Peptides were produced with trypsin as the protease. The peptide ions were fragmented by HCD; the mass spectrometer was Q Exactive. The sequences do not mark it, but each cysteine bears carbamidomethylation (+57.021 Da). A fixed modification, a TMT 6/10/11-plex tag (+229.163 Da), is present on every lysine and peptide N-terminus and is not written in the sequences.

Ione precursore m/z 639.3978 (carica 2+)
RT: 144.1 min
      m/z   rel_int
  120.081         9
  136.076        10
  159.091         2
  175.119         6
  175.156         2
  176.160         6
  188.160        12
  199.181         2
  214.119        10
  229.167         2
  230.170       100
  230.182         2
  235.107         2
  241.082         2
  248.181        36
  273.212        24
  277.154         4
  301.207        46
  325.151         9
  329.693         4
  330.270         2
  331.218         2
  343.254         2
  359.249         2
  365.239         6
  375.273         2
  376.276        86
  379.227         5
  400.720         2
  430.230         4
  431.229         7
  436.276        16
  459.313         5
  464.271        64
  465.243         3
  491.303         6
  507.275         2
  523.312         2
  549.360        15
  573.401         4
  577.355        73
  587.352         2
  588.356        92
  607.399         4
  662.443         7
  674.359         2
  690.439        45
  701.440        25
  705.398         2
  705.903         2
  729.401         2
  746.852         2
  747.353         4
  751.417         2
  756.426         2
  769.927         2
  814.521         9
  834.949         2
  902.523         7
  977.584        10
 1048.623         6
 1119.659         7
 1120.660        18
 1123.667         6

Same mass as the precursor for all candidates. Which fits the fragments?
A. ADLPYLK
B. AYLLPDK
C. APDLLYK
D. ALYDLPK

B, peptide AYLLPDK.

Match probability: 99%
Peak identities: 376.28 is y1, 491.30 is y2, 588.36 is y3, 701.44 is y4, 814.52 is y5, 977.58 is y6, 301.21 is b1, 464.27 is b2, 577.36 is b3, 690.44 is b4, 902.52 is b6, 359.25 is y1-NH3, 273.21 is a1, 436.28 is a2, 549.36 is a3, 662.44 is a4, 277.15 is YL internal, 136.08 is immonium Y, 230.17 is cleaved tag